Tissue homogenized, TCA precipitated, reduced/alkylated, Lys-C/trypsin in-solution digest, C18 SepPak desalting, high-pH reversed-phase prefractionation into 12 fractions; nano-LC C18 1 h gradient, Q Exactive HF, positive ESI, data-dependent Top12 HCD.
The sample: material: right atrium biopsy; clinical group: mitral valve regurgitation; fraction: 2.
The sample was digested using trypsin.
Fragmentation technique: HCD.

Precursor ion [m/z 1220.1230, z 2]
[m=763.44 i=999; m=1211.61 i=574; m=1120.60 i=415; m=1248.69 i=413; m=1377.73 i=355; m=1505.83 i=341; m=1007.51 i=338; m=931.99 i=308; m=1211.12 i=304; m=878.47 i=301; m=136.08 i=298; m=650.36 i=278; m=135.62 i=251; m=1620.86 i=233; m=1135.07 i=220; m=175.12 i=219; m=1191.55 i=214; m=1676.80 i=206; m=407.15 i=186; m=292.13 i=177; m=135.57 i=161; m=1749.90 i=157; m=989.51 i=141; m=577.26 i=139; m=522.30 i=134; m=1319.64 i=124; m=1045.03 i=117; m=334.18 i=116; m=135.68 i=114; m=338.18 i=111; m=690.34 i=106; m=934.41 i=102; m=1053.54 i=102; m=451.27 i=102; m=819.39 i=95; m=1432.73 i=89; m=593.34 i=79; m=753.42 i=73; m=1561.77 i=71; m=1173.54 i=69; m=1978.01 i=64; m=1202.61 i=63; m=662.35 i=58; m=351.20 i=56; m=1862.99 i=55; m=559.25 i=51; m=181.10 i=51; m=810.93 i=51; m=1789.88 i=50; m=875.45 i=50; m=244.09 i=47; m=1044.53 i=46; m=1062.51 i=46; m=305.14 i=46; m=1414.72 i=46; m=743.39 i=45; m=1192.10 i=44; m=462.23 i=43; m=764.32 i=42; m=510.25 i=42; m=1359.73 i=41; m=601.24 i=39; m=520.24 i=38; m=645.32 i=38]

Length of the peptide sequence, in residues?
21 residues.

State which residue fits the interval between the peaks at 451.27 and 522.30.
The distance between the peaks is 71.03, which fits the residue mass of alanine (A), 71.04.

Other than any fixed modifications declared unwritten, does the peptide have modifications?
No reportable modification.

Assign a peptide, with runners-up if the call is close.
GLYQDLEDKEKLEDLGAALYR (near certain, 99%)

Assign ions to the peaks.
175.12 y1 +R, 338.18 y2 +Y, 451.27 y3 +L, 522.30 y4 +A, 593.34 y5 +A, 650.36 y6 +G, 763.44 y7 +L, 878.47 y8 +D, 1007.51 y9 +E, 1120.60 y10 +L, 1248.69 y11 +K, 1377.73 y12 +E, 1505.83 y13 +K, 753.42 y13^2, 1620.86 y14 +D, 810.93 y14^2, 1749.90 y15 +E, 875.45 y15^2, 1862.99 y16 +L, 931.99 y16^2, 1978.01 y17 +D, 989.51 y17^2, 1053.54 y18^2 +Q, 1135.07 y19^2 +Y, 334.18 b3 +GLY, 462.23 b4 +Q, 577.26 b5 +D, 690.34 b6 +L, 819.39 b7 +E, 934.41 b8 +D, 1062.51 b9 +K, 1191.55 b10 +E, 1319.64 b11 +K, 1432.73 b12 +L, 1561.77 b13 +E, 1676.80 b14 +D, 1789.88 b15 +L, 1359.73 y12-H2O, 1044.53 y18-H2O^2, 1045.03 y18-NH3^2, 559.25 b5-H2O, 1173.54 b10-H2O, 1414.72 b12-H2O, 662.35 a6, 1211.12 precursor-H2O^2, 1211.61 precursor-NH3^2, 244.09 int QD, 292.13 int YQ, 407.15 int YQD, 520.24 int LYQD, 136.08 imm(Y)

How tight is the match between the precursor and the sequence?
Theoretical m/z 1220.1237; mass error -0.6 ppm.

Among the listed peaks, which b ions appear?
b3, b4, b5, b6, b7, b8, b9, b10, b11, b12, b13, b14 and b15.

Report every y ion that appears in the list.
y1, y2, y3, y4, y5, y6, y7, y8, y9, y10, y11, y12, y13, y14, y15, y16, y17, y18 and y19.